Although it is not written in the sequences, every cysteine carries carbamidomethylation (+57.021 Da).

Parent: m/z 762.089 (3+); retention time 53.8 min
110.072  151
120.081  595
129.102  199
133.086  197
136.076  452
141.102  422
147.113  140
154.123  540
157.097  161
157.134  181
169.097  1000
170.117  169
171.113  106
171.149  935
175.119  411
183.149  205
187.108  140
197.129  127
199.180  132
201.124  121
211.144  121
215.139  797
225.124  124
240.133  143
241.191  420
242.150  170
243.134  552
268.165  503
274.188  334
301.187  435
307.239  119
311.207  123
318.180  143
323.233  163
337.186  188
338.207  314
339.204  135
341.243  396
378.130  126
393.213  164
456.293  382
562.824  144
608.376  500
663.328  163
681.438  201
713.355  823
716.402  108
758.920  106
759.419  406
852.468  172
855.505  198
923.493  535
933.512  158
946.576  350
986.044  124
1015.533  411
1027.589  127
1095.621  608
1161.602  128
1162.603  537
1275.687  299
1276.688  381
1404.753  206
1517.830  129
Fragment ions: 175.119 y(1), 456.293 y(4), 681.438 y(6), 855.505 y(8), 1015.533 y(9), 1162.603 y(10), 1275.687 y(11), 1404.753 y(12), 1517.830 y(13), 759.419 y(13)^2+, 852.468 y(15)^2+, 986.044 y(18)^2+, 243.134 b(2), 225.124 b(2)-18, 393.213 b(4)-18, 215.139 a(2), 240.133 int APA, 268.165 int PAV, 339.204 int APAV, 120.081 immonium F, 1276.688 y(11) M+1
Candidate: ELAPAVSVLQ[+0.9840]LFCSSPKPALR, 0.65; or ELAPAVSVLQLFCSSPKPALR at M+1, 0.20
A deamidated peptide is hard to tell from a heavier isotope of the unmodified one.
From protein: Coatomer subunit gamma-2 (Copg2, Q9QXK3)
Residues: 284-304
Protein's organism: Mus musculus
Precursor neutral mass: 2283.245 Da

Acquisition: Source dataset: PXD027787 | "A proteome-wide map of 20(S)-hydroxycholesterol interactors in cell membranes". The specimen is from Mus musculus. Recorded for this sample: strain: NIH3T3; material: cell lysate; extract: biotinylated 20(S)-hydroxycholesterol probe pulldown. Digestion: trypsin. The data were collected using HCD fragmentation.